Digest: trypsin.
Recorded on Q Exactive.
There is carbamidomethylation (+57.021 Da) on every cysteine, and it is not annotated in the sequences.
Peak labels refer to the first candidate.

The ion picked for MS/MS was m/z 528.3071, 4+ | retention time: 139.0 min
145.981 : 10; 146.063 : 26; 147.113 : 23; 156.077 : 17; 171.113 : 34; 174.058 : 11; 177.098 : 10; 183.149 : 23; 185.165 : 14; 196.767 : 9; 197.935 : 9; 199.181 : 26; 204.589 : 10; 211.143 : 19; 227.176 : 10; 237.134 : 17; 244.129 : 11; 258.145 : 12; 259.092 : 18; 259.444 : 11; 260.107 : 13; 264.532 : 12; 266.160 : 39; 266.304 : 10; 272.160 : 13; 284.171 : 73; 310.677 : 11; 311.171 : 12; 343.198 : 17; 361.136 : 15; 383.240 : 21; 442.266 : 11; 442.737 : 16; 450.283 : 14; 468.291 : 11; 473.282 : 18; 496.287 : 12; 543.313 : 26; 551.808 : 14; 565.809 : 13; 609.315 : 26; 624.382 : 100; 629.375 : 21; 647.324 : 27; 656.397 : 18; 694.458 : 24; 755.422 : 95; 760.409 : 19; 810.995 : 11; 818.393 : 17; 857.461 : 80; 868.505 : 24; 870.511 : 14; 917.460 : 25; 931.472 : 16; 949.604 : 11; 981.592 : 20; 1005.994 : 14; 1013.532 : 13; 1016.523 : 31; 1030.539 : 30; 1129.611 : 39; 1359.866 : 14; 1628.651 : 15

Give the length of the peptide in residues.
Peptide length = 20 residues.

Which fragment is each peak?
147.113 y1, 171.113 b2, 258.145 b3, 260.107 internal MGA, 266.160 y2-H2O, 284.171 y2, 361.136 internal GSTD, 383.240 y3, 624.382 y6, 755.422 y7, 868.505 y8, 931.472 b9, 981.592 y9, 1030.539 b10, 1129.611 b11

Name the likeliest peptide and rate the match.
1) IGSTDIKESVVIIMGALVHK 0.90

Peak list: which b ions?
b2, b3, b9, b10 and b11.

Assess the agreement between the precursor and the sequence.
By calculation the m/z is 528.3040, which means an error of +5.9 ppm.

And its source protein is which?
Vitellogenin domain-containing protein (mttp, A0A8C4GF82), residues 421 to 440.